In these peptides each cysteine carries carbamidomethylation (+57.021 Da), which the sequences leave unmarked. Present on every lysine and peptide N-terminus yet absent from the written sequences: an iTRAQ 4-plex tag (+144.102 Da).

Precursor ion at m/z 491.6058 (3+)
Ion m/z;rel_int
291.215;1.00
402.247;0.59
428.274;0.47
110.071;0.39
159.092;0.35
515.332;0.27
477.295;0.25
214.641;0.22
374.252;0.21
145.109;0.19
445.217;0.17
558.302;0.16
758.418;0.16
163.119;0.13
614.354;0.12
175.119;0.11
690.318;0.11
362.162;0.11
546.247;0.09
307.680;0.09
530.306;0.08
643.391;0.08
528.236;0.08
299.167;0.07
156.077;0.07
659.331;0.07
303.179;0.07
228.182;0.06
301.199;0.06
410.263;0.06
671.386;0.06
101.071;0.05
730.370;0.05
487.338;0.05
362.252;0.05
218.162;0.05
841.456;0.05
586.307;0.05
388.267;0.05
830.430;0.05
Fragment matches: 291.215 y1; 402.247 b3; 428.274 y2; 110.071 imm(H); 159.092 imm(W); 515.332 b4; 214.641 y2^2; 374.252 a3; 145.109 tag ion; 758.418 b6; 614.354 y3; 307.680 y3^2; 643.391 b5; 299.167 y3-NH3^2; 303.179 b2; 410.263 y2-H2O; 101.071 imm(Q); 487.338 a4; 218.162 a1; 841.456 b7-H2O; 830.430 y5
Peptide call: TGVIQDTWHK
P(correct): 0.99
Competing matches: none in contention
PTMs: only the fixed ones | Monoisotopic mass: 1471.8027 Da | Precursor error: -4.8 ppm | Bond coverage: 8 of 9 | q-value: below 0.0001 | Source protein: Ribosome-binding protein 1 (Rrbp1, Q99PL5) | Protein positions: 881-890 | Taxon: Mus musculus | Order not shown by the fragments: T1-G2

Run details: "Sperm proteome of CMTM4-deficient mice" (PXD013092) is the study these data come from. Sample from Mus musculus. Experimental condition: material: sperm; itraq mix: Cmtm4 knockout and wild type. Proteins were digested with trypsin. Instrument: Q Exactive.